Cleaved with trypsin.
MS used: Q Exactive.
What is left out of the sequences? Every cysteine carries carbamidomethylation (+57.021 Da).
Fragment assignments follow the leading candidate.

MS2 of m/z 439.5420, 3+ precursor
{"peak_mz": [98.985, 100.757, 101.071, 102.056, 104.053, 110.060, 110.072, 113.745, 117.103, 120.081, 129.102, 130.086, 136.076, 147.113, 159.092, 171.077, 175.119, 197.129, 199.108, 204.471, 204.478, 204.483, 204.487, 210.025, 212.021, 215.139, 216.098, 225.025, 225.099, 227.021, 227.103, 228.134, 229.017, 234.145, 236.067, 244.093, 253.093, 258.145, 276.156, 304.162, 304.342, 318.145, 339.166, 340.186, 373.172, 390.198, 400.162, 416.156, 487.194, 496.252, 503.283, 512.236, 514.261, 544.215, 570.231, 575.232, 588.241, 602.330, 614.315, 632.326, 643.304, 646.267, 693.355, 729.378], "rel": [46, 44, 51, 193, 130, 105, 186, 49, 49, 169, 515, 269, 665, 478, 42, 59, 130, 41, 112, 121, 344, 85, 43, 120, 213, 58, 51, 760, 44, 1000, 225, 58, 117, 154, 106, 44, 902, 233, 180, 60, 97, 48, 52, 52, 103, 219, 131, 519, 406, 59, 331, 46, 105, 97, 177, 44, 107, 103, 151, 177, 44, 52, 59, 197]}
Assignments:
147.113 → y1
276.156 → y2
390.198 → y3
503.283 → y4
632.326 → y5
729.378 → y6
253.093 → b2
416.156 → b3
487.194 → b4
588.241 → b5
129.102 → y1-H2O
130.086 → y1-NH3
258.145 → y2-H2O
373.172 → y3-NH3
614.315 → y5-H2O
570.231 → b5-H2O
225.099 → a2
199.108 → internal-TP
216.098 → internal-NE-CO
227.103 → internal-PE
228.134 → internal-IN
244.093 → internal-NE
340.186 → internal-PEI
102.056 → imm. E
110.072 → imm. H
136.076 → imm. Y
Candidate: DHYATPEINEK - 0.99
Modified residues: none; Calculated mass: 1315.6044 Da; Precursor mass error: -0.2 ppm; Cleavages seen: 9 of 10; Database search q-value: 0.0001; Precursor neutral mass: 1315.604 Da; Stretches of unproven order: D1-H2